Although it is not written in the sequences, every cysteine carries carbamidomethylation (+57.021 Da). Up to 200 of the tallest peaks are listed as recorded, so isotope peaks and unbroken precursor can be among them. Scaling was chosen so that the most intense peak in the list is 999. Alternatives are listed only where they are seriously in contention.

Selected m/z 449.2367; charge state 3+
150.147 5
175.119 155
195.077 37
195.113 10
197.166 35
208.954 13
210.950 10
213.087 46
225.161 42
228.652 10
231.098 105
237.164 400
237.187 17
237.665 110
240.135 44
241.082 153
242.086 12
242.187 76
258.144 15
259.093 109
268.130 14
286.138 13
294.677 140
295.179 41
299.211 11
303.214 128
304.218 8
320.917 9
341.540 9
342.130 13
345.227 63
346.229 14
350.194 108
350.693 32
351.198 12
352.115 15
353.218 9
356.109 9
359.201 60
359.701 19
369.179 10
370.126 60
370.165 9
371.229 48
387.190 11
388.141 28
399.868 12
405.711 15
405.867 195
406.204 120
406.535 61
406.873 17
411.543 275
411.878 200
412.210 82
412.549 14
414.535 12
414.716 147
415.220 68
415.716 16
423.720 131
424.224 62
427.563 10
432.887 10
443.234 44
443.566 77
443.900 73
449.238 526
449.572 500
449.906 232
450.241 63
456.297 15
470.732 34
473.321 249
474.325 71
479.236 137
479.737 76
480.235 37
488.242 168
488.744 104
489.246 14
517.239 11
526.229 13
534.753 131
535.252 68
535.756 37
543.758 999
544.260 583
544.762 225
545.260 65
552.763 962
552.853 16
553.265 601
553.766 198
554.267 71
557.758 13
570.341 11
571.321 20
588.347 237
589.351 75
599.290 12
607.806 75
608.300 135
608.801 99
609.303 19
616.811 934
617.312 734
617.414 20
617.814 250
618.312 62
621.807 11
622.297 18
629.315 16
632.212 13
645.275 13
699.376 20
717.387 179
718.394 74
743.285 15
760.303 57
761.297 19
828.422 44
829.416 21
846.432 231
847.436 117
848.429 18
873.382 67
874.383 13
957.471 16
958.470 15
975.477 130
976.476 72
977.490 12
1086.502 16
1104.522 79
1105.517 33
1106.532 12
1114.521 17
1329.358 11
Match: LKEEEERQ[+0.9840]KR, 75%; or LKEEEER[+0.9840]QKR, 15%
Protein: Eukaryotic translation initiation factor 5B (EIF5B, O60841)
Taxon: Homo sapiens
Labelled peaks, taking the likeliest candidate: y1 at 175.119, b2-NH3 at 225.161, internal-KE-H2O at 240.135, internal-EE-H2O at 241.082, internal-EE-H2O isotope at 242.086, b2 at 242.187, internal-KE at 258.144, internal-EE at 259.093, y4++ at 294.677, y4++ isotope at 295.179, y2 at 303.214, y2 isotope at 304.218, y5-H2O++ at 350.194, y5-H2O++ isotope at 350.693, y5-H2O++ 2nd isotope at 351.198, b3-H2O at 353.218, y5++ at 359.201, y5++ isotope at 359.701, b3 at 371.229, y9+++ at 411.543, y9+++ isotope at 411.878, y9+++ 2nd isotope at 412.210, y6-H2O++ at 414.716, y6-H2O++ isotope at 415.220, y6++ at 423.720, y6++ isotope at 424.224, p-H2O+++ at 443.234, p-NH3+++ at 443.566, p-NH3+++ isotope at 443.900, p+++ at 449.238, p+++ isotope at 449.572, p+++ 2nd isotope at 449.906, p+++ 3rd isotope at 450.241, y7-H2O++ at 479.236, y7-H2O++ isotope at 479.737, y7-H2O++ 2nd isotope at 480.235, y7++ at 488.242, y7++ isotope at 488.744, y7++ 2nd isotope at 489.246, y8-H2O++ at 543.758, y8-H2O++ isotope at 544.260, y8-H2O++ 2nd isotope at 544.762, y8-H2O++ 3rd isotope at 545.260, y8++ at 552.763, y8++ isotope at 553.265, y8++ 2nd isotope at 553.766, y8++ 3rd isotope at 554.267, y4-H2O at 570.341, y4-NH3 at 571.321, y4 at 588.347, y4 isotope at 589.351, y9-H2O++ at 607.806, y9-NH3++ at 608.300, y9-NH3++ isotope at 608.801, y9-NH3++ 2nd isotope at 609.303, y9++ at 616.811, y9++ isotope at 617.312, y9++ 2nd isotope at 617.814, y9++ 3rd isotope at 618.312, b5 at 629.315, y5-H2O at 699.376, y5 at 717.387, y5 isotope at 718.394, y6-H2O at 828.422, y6 at 846.432, y6 isotope at 847.436, y7-H2O at 957.471, y7-H2O isotope at 958.470, y7 at 975.477, y7 isotope at 976.476, y8-H2O at 1086.502, y8 at 1104.522, y8 isotope at 1105.517

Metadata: The sample material stems from Homo sapiens. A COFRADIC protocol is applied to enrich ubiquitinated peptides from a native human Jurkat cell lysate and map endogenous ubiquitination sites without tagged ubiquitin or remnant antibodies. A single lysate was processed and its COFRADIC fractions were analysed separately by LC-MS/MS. Peptides were produced with trypsin as the protease. Precursors were fragmented using HCD.